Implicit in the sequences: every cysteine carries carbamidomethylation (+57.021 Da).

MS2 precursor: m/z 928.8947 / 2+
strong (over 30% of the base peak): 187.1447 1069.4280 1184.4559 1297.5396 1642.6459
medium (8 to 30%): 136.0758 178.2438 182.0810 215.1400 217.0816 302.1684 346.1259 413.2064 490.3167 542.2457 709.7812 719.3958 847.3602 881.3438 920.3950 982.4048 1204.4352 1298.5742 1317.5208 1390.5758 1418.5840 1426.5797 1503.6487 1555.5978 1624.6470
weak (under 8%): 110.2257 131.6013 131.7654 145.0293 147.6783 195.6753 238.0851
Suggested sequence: TISEELDSTFQELSGY with a potassium ion in place of a proton (+37.956 Da); the site is not settled
Conf.: 90%
Source protein: Tropomyosin isoforms a/b/d/f (lev-11, Q22866)
Taxon: Caenorhabditis elegans
Assignments:
mz,ion
187.1447,a2
1642.6459,y14
1184.4559,y10
1297.5396,y11
1069.4280,y9
215.1400,b2
1426.5797,y12
346.1259,internal-SEE
1624.6470,y14-H2O
217.0816,internal-SE
1418.5840,b12
1390.5758,a12
881.3438,y7
920.3950,prec-NH3^2
182.0810,y1
982.4048,y8
1555.5978,y13
542.2457,b5-H2O
136.0758,Y immonium
413.2064,b4-H2O
302.1684,b3

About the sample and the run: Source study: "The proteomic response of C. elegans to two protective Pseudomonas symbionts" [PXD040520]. The sample was taken from Caenorhabditis elegans. Digest: trypsin. MS2 spectra: HCD, acquired on Orbitrap Fusion Lumos.